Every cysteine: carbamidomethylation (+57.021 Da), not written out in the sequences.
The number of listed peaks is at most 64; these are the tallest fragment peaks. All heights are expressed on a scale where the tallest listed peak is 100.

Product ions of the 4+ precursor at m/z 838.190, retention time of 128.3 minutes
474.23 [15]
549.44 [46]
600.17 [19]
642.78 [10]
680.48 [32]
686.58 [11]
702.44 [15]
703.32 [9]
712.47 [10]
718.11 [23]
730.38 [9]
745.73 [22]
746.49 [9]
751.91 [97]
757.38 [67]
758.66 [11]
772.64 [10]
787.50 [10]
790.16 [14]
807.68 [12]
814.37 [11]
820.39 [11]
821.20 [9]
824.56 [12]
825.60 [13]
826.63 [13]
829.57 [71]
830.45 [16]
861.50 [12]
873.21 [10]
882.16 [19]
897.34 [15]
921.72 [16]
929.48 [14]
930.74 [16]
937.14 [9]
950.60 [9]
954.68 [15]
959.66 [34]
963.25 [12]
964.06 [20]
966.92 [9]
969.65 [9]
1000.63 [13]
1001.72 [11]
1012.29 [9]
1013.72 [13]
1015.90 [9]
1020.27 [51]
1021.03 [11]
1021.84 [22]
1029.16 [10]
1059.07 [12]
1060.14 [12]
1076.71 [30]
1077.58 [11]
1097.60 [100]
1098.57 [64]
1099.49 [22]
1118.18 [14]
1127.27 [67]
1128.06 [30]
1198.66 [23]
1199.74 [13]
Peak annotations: y3 474.23, b18 3+ 680.48, y5 702.44, b20 3+ 751.91, b16 2+ 882.16, y7 929.48, b26 3+ 959.66, y8 1000.63, b18 2+ 1020.27, b19 2+ 1076.71, y9 1097.60, y9 isotope 1098.57, b20 2+ 1127.27, y10 1198.66, y10 isotope 1199.74
What it could be: {"ETKTPECPSHTQPLGVYLLTPAVQDLWLR": "high"}
Modified residues: only the fixed ones | Chemical formula: C151H237N39O45S | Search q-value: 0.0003 | Order not shown by the fragments: E1-V16, Y17-L18, V23-Q24, D25-L26, W27-R29

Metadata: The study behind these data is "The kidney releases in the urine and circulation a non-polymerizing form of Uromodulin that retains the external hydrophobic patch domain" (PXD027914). The sample derives from Homo sapiens. Sample conditions: method: Orbitrap Fusion Lumos, trypsin digest, CID. Digested with trypsin. The fragmentation method was CID. Fragment tolerance: 0.5 m/z.